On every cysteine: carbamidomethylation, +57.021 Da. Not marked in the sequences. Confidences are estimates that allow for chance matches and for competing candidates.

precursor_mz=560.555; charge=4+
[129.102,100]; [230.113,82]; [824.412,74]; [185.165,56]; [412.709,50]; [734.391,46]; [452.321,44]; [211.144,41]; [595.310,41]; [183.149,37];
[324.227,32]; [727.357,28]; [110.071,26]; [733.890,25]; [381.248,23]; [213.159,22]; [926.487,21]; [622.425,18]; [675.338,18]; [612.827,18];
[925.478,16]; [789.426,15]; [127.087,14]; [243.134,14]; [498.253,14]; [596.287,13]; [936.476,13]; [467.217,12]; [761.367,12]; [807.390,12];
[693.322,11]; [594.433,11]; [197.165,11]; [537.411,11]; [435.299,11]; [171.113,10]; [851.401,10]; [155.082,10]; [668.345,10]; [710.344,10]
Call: unidentified

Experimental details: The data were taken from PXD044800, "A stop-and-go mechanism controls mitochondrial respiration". Origin (species): Saccharomyces cerevisiae. Recorded for this sample: material: mitochondria. Protein digestion was performed with trypsin. Instrument: Orbitrap Exploris 480.